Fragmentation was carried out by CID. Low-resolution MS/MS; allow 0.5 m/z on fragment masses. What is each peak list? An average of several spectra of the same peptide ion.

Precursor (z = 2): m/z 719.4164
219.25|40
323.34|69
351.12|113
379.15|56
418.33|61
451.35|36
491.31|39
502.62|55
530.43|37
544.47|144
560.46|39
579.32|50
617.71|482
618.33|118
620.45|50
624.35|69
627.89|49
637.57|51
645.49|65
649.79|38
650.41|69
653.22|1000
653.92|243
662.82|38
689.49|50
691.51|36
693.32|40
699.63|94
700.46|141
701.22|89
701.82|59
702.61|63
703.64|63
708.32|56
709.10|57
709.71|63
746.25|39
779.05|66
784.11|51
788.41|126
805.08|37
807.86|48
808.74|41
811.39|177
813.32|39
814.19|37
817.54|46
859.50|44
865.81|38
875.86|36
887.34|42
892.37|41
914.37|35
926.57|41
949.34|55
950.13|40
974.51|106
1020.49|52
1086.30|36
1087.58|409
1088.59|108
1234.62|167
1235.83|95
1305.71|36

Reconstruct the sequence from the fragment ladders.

The neutral mass calculated from the precursor m/z 719.4164 and charge 2+ is 1436.818 Da.

From the C-terminus, the y series, with water plus one proton (19.018) as its origin:
y 351.12: +332.10 = a stretch of undetermined residues
y 579.32: +228.20 = a gap that could be D + L/I, or E + V, or M + P, or N + N
y 949.34: +370.02 = a stretch of undetermined residues
y 1020.49: +71.15 = A
Spacing between the final y ion and MH+: 417.34 = L/I with the terminal +304.21

Beginning at a proton (1.007), read the b ions from the N-terminus:
b1 418.33: +417.32 = L/I with the terminal +304.21
b 689.49: +271.16 = a gap that could be D + R
b 788.41: +98.92 = V
b 859.50: +71.09 = A
b 974.51: +115.01 = D
b 1087.58: +113.07 = L/I
b 1234.62: +147.04 = F
b 1305.71: +71.09 = A
From the final b ion to the whole peptide (MH+ minus water): 114.10 = N

Between the cleavages of b 689.49 and y 949.34, by the precursor mass: 200.00 = a gap that could be A + E, or C + P, or L/I + S, or T + V

These steps get as far as [+304.2054]-LA{200.00}VADLFAN, leaving the gaps open. Mass does not tell L from I, so L stands for either.

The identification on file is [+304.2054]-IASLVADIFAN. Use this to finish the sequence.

200.00 Da is SL, whose residues add up to 200.116.
Peptide mass: 1436.818 Da (calculated).

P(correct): 99%
Labelled peaks: [(351.12, "y3"), (579.32, "y5"), (949.34, "y9"), (1020.49, "y10"), (418.33, "b1"), (689.49, "b4"), (788.41, "b5"), (859.50, "b6"), (974.51, "b7"), (1087.58, "b8"), (1234.62, "b9"), (1305.71, "b10"), (1088.59, "b8 isotope")]